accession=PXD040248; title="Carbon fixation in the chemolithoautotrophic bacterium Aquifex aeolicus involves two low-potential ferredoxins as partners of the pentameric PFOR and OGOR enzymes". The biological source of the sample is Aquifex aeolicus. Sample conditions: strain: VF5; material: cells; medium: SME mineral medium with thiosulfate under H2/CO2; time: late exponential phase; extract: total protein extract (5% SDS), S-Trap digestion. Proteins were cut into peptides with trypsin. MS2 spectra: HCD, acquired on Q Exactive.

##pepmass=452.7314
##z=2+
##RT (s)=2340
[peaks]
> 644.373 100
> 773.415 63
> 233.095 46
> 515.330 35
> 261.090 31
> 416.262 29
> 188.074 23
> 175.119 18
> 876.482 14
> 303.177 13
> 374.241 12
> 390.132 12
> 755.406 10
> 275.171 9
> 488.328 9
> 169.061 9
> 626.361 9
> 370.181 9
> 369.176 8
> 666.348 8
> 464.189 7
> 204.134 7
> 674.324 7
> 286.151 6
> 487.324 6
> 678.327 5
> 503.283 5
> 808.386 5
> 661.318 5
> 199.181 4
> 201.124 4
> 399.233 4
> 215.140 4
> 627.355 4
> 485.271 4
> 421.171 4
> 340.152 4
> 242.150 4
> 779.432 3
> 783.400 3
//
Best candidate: MEEVLQR (prob. 0.99)
Mods: none | Elemental formula: C37H65N11O13S | Intensity explained: 68% | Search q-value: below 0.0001 | Source protein: Large ribosomal subunit protein uL1 (rplA, O67759) | Position in protein: 33-39 | Neutral mass: 903.448 Da | Order not fixed by the main ion series: none
Ions assigned:
175.119 y1
303.177 y2
416.262 y3
515.330 y4
644.373 y5
773.415 y6
261.090 b2
390.132 b3
286.151 y2-NH3
399.233 y3-NH3
626.361 y5-H2O
755.406 y6-H2O
233.095 a2
242.150 internal LQ